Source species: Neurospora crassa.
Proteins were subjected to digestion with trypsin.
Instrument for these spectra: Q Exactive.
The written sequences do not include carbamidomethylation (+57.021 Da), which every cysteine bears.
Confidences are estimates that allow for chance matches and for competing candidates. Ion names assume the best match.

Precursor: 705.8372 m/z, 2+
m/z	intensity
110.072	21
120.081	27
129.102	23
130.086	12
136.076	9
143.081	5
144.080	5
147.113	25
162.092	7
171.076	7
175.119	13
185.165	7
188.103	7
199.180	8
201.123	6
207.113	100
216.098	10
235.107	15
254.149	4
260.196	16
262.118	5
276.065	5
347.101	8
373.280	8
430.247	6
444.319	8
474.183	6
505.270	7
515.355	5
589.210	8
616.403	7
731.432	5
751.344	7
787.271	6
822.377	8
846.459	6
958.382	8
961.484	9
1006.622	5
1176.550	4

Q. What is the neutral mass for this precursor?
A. Evaluating 2 × (m/z − 1.00728) gives 1409.660 Da.

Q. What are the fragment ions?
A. immonium F 120.08, y(1)-H2O+ 129.10, y(1)-NH3+ 130.09, int(AA) 143.08, y(1)+ 147.11, int(NT-CO) 188.10, a(2)+ 207.11, int(NT) 216.10, b(2)+ 235.11, y(2)+ 260.20, int(FN) 262.12, y(3)+ 373.28, y(4)+ 444.32, y(5)+ 515.36, y(6)+ 616.40, y(7)+ 731.43, y(8)+ 846.46, y(9)+ 961.48

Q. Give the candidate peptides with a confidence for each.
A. SFNTDDDTAAIIK
Certainty: 0.99

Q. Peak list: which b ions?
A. b2.

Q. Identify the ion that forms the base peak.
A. m/z 207.113 is a(2)+: the first 2 residues (SF), charge 1+, minus CO.

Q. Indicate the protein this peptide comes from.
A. UTP--glucose-1-phosphate uridylyltransferase (NCU02797, Q7SEL5), residues 179 to 191.